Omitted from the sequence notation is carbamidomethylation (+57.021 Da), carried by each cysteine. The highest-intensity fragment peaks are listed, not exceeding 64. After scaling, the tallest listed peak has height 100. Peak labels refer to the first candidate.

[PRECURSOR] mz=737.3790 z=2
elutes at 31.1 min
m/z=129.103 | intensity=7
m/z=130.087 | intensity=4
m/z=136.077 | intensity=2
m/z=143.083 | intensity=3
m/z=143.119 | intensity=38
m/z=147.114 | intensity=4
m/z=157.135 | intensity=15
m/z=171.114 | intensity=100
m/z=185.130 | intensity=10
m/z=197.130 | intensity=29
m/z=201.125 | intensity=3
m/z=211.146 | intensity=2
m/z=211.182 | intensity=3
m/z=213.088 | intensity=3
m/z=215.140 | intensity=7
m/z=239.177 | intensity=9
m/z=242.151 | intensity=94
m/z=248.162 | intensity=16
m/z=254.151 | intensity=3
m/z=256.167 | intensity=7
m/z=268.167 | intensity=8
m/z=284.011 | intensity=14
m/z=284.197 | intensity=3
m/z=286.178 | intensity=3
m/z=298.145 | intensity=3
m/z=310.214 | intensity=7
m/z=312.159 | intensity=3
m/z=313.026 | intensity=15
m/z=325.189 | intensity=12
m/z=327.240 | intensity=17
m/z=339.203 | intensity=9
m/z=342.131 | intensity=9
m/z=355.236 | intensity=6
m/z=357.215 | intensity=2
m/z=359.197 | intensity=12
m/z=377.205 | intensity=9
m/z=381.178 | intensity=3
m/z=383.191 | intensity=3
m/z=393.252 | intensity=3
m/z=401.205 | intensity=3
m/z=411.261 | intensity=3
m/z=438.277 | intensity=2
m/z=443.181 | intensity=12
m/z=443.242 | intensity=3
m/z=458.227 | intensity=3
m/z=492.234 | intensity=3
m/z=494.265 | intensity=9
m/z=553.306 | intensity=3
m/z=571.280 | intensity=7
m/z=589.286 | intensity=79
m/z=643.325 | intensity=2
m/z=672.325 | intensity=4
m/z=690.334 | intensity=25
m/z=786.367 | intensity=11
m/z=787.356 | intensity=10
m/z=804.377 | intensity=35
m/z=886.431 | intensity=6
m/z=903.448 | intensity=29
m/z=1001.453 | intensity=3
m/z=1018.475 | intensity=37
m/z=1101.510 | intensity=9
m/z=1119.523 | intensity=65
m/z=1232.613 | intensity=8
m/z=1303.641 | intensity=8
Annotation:
y1-H2O 129.103
y1-NH3 130.087
internal-AA 143.083
a2 143.119
y1 147.114
internal-AL-CO 157.135
b2 171.114
internal-AL 185.130
internal-LT-H2O 197.130
internal-PD 213.088
internal-LT 215.140
b3 242.151
y2 248.162
internal-AAL 256.167
internal-ALT-H2O 268.167
internal-ALT 286.178
a4 327.240
internal-PDE 342.131
b4 355.236
internal-AALT 357.215
y3-H2O 359.197
y3 377.205
internal-ALTD 401.205
b5-H2O 438.277
internal-TPDE 443.181
y4 492.234
b6-H2O 553.306
y5-H2O 571.280
y5 589.286
y12-H2O 2+ 643.325
y6-H2O 672.325
y6 690.334
y7-H2O 786.367
y7-NH3 787.356
y7 804.377
y8 903.448
y9-NH3 1001.453
y9 1018.475
y10-H2O 1101.510
y10 1119.523
y11 1232.613
y12 1303.641
Candidates, best first:
#1 VAALTDVNTPDETK [99%]
Chemical formula: C62H104N16O25
Precursor error: +5.1 ppm
Backbone bonds with an ion: 12 of 13
Protein match: Transformation/transcription domain-associated protein (TRRAP, Q9Y4A5)
Residues: 25-38
Measured neutral mass: 1472.743 Da
Residues the ladder does not order: V1-A2

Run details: Taxon: Homo sapiens. Frag. method: HCD.